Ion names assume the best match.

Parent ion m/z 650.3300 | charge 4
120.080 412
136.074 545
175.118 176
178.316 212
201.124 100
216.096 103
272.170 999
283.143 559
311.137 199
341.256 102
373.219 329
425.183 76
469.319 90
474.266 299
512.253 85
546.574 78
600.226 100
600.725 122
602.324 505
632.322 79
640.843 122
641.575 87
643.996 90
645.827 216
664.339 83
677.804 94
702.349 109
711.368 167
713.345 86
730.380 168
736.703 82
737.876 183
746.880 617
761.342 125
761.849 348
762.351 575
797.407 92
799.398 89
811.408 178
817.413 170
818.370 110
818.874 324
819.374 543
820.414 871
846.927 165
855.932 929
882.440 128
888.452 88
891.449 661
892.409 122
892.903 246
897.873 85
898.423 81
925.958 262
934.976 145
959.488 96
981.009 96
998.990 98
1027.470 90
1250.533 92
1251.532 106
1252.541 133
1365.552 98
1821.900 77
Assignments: 175.118 y_1 +R | 373.219 y_3 +PT | 474.266 y_4 +T | 602.324 y_5 +Q | 730.380 y_6 +Q | 817.413 y_7 +S | 888.452 y_8 +A | 959.488 y_9 +A | 711.368 b_12 2+ | 746.880 b_13 2+ +A | 820.414 b_14 2+ +F | 855.932 b_15 2+ +A | 891.449 b_16 2+ +A | 998.990 b_18 2+ +SQ | 799.398 y_7-H2O | 702.349 b_12-H2O 2+ | 737.876 b_13-H2O 2+ | 811.408 b_14-H2O 2+ | 846.927 b_15-H2O 2+ | 882.440 b_16-H2O 2+ | 925.958 b_17-H2O 2+ | 645.827 prec-H2O 4+ | 216.096 internal SQ | 120.080 imm F
ID: ELLQHGFIRDPDAFAASQQTPTR
Confidence: 90%
Chemical formula: C114H176N34O36; Calculated mass: 2597.2986 Da; Error: -3.0 ppm; Matched intensity: 48%; Backbone bonds with an ion: 10 of 22; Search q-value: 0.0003; Stretches of unproven order: E1-D12, P21-T22

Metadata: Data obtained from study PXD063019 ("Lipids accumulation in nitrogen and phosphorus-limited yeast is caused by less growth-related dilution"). Species in the dataset: Yarrowia lipolytica and Rhodotorula toruloides. Sample conditions: strain: IFO0880; material: cells; method: label-free data-dependent acquisition, Orbitrap Fusion Lumos. Digested with trypsin. The experiment used HCD for fragmentation.